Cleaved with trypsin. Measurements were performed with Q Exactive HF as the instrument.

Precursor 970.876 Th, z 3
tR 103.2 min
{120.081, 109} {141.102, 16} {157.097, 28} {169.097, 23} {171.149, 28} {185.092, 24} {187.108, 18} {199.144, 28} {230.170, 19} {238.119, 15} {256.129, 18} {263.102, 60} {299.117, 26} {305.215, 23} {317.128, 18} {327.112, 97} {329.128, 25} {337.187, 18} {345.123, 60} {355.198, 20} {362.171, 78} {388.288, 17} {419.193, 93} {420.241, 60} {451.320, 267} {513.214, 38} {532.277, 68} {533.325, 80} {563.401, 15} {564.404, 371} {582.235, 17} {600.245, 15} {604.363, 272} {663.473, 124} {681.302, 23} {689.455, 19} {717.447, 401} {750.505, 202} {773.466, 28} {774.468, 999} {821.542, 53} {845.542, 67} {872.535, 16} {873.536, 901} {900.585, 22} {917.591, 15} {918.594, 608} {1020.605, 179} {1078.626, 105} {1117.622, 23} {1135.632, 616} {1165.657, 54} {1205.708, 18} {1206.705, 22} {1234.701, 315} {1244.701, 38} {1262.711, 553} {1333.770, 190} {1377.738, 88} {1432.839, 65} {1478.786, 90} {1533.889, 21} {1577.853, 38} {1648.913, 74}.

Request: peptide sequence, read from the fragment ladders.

Precursor m/z = 970.876, charge = 3+, neutral mass = 2909.606 Da.

From the C-terminus, the y series, with water plus one proton (19.018) as its origin:
y1 451.320: +432.302 = K(+304.21)
y2 564.404: +113.084 = L/I
y3 663.473: +99.069 = V
y4 750.505: +87.032 = S
y5 821.542: +71.037 = A
y6 918.594: +97.052 = P
y7 1078.626: +160.032 = C(+57.02)
y8 1165.657: +87.031 = S
y9 1262.711: +97.054 = P
y10 1377.738: +115.027 = D
y11 1478.786: +101.048 = T
y12 1577.853: +99.067 = V
The whole peptide (MH+) lies 1332.76 above the last y ion, matching an unread stretch

b-ion series, N-terminus onward, starting at 1.007 (a proton):
b1 420.241: +419.234 = D with the terminal +304.21
b2 533.325: +113.084 = L/I
b3 604.363: +71.038 = A
b4 717.447: +113.084 = L/I
b5 774.468: +57.021 = G
b6 873.536: +99.068 = V
b7 1020.605: +147.069 = F
b8 1135.632: +115.027 = D
b9 1234.701: +99.069 = V
b10 1333.770: +99.069 = V
b11 1432.839: +99.069 = V
b12 1533.889: +101.050 = T
b13 1648.913: +115.024 = D

The spectrum is assigned to [TMTpro]-DIALGVFDVVVTDPSC[Carbamidomethyl]PASVLK[TMTpro], calculated mass 2909.607 Da. The ladders do not distinguish L from I.

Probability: 99%
Ion assignments: b5 at 774.468; b6 at 873.536; b8 at 1135.632; y6 at 918.594; y9 at 1262.711; b4 at 717.447; y2 at 564.404; b9 at 1234.701; b3 at 604.363; y1 at 451.320; y4 at 750.505; b10 at 1333.770; b7 at 1020.605; y3 at 663.473; imm F at 120.081; y7 at 1078.626; internal PSC[Carbamidomethyl]-H2O at 327.112; internal GVFD at 419.193; y11 at 1478.786; y10 at 1377.738; b2 at 533.325; internal VFD at 362.171; b13 at 1648.913; a6 at 845.542; b11 at 1432.839; internal PSC[Carbamidomethyl] at 345.123; internal FD at 263.102; b1 at 420.241; y8 at 1165.657; y5 at 821.542; y12 at 1577.853; internal PSC[Carbamidomethyl]PA at 513.214; y9-H2O at 1244.701; internal GV at 157.097; internal VV at 199.144; internal VV-CO at 171.149; internal C[Carbamidomethyl]PA at 329.128; internal PS at 185.092; internal PA at 169.097; b8-H2O at 1117.622; tag ion at 305.215; a9 at 1206.705; y6-H2O at 900.585; b12 at 1533.889; internal PASV at 355.198; a4 at 689.455; internal SV at 187.108; internal PAS at 256.129; internal PA-CO at 141.102; internal PAS-H2O at 238.119; internal PSC[Carbamidomethyl]PAS at 600.245